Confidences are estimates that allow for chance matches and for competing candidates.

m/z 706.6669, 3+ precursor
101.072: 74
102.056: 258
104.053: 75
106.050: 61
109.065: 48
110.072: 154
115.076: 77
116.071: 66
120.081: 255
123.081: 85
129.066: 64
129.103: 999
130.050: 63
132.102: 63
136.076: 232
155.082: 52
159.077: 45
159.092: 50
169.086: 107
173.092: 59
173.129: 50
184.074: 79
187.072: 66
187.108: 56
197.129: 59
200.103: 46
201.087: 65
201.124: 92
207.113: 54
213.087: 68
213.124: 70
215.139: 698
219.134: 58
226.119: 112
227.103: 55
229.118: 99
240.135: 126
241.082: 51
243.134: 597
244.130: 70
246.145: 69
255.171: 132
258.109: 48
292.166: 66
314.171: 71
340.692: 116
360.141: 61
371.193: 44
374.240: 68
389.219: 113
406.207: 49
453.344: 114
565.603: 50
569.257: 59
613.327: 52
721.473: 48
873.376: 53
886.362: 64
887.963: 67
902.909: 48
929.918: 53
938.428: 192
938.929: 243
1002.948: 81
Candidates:
1. IEAGAEDVKEAEDEEEKNL (90%)
Chemical formula: C87H140N22O39 | Theoretical neutral mass: 2116.9648 Da | Precursor mass error: +6.6 ppm | Share of listed intensity explained: 36% | Backbone bonds with an ion: 7 of 18 | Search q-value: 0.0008 | Source protein: Translational activator of cytochrome c oxidase 1 (Taco1, Q8K0Z7) | Protein positions: 208-226 | Protein's organism: Mus musculus | Observed mass: 2116.979 Da
Fragment ions: 102.056 immonium E, 132.102 y1, 200.103 internal AGA, 215.139 a2, 229.118 y2-NH3, 243.134 b2, 246.145 y2, 258.109 internal EAG, 314.171 b3, 371.193 b4, 374.240 y3, 902.909 y16^2, 929.918 y17-NH3^2, 938.428 y17^2, 938.929 y17^2 iso1, 1002.948 y18^2

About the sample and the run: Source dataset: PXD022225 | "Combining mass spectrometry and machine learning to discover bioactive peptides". Biological source: Mus musculus. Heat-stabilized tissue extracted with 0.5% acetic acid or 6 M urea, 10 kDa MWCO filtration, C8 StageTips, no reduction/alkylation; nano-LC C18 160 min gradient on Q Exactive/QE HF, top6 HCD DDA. Sample conditions: material: brain; strain: C57BL/KS; genotype: Lepr db/+; health: lean control; time: age 15 weeks. Protease: none. The spectra were recorded with HCD fragmentation.